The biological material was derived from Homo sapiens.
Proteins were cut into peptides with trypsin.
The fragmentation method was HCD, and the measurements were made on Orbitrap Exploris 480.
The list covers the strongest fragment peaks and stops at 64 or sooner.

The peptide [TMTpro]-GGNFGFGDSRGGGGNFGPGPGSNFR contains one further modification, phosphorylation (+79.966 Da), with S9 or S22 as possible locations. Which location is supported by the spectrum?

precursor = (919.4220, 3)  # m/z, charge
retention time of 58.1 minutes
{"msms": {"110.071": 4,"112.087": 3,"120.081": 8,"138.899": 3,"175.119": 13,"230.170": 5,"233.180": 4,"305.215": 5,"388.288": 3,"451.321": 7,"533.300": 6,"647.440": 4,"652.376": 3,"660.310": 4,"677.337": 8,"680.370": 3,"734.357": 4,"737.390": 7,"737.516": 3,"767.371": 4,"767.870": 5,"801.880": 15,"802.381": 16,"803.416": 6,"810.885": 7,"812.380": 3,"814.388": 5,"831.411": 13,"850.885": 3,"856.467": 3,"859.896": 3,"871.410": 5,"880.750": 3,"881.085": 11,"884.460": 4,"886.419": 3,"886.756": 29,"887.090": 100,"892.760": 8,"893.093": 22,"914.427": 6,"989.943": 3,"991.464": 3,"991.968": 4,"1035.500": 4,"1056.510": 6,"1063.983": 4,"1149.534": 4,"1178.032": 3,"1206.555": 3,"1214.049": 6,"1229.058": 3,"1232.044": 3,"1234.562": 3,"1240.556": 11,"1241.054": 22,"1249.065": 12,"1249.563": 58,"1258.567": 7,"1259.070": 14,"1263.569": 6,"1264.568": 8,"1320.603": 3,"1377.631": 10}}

Modification site S9, peptide [TMTpro]-GGNFGFGDS[Phospho]RGGGGNFGPGPGSNFR. S9 accounts for y6+ at 677.337, y8+ at 831.411 and y15+ at 1377.631, which S22 cannot do.

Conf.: fairly confident, 90%
Peak identities: parent-H3PO4+++ at 886.756; y17-H3PO4++ isotope at 802.381; y17-H3PO4++ at 801.880; y8+ at 831.411; y1+ at 175.119; y15+ at 1377.631; immonium F at 120.081; y6+ at 677.337; b5+ at 737.390; b3+ at 533.300; b17-H3PO4++ at 914.427; b8+ at 1056.510; cleaved tag at 305.215; y8-NH3+ at 814.388; y9-NH3+ at 871.410; y16++ isotope at 767.870; y10+ at 1035.500; y16++ at 767.371; y11+ at 1149.534; b19-H3PO4++ isotope at 991.968; y7+ at 734.357; b6+ at 884.460; y6-NH3+ at 660.310; y14+ at 1320.603; b15-H3PO4++ at 812.380; b4+ at 680.370; a4+ at 652.376; y21-H3PO4++ at 989.943; y12+ at 1206.555; b19-H3PO4++ at 991.464; a6+ at 856.467; immonium R-NH3 at 112.087